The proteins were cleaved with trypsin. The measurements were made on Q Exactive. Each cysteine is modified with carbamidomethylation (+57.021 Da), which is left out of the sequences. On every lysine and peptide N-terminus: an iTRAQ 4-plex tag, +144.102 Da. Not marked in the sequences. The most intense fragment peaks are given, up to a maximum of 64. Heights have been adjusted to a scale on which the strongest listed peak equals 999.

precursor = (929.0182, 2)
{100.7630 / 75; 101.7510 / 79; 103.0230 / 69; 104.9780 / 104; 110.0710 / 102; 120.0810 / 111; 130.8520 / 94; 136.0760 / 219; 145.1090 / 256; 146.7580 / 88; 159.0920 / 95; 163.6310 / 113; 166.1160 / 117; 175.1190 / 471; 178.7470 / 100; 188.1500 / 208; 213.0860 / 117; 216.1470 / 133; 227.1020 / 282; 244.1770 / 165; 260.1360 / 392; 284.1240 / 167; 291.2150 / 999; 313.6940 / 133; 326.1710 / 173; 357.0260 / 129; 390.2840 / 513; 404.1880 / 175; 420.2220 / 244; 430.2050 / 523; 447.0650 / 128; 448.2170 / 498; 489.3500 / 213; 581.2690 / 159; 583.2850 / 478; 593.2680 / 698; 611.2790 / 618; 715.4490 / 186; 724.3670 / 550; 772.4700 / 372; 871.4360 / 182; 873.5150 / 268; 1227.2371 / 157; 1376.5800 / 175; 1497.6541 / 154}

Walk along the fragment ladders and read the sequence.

Precursor neutral mass is 1856.022 Da (m/z 929.0182, charge state 2+).

With water plus a proton (19.018) as the starting point, the y ladder from the C-terminus reads:
y1 291.2150: +272.1972 = K(+144.10)
y2 390.2840: +99.0690 = V
y3 489.3500: +99.0660 = V
y5 715.4490: +226.0990 = tentatively E + P, order unknown
y6 772.4700: +57.0210 = G
y7 873.5150: +101.0450 = T
Spacing between the final y ion and MH+: 983.51 = unidentified residues

b series read N-terminus first; origin at a proton (1.007):
b1 260.1360: +259.1287 = D with the terminal +144.10
b3 448.2170: +188.0810 = tentatively G + M, or S + T, order unknown
b4 611.2790: +163.0620 = Y
b5 724.3670: +113.0880 = L/I
b6 871.4360: +147.0690 = F

Joining the ladders at b 871.4360 and y 873.5150: 113.09 = L/I

That gives D(188.0810 Da)YLFLTG(226.0990 Da)VVK; these steps do not settle the rest. Any L could be I.

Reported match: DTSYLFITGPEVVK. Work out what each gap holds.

188.0810 Da is TS, whose residues add up to 188.080.
226.0990 Da is PE, whose residues add up to 226.095.
The whole peptide comes to 1856.018 Da, against 1856.022 measured.

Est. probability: 99%
Marked peaks:
- 120.0810: imm(F)
- 136.0760: imm(Y)
- 145.1090: cleaved tag
- 227.1020: PE internal
- 260.1360: b1
- 284.1240: GPE internal
- 291.2150: y1
- 326.1710: PEV internal
- 390.2840: y2
- 420.2220: a3
- 430.2050: b3-H2O
- 448.2170: b3
- 489.3500: y3
- 583.2850: a4
- 593.2680: b4-H2O
- 611.2790: b4
- 715.4490: y5
- 724.3670: b5
- 772.4700: y6
- 871.4360: b6
- 873.5150: y7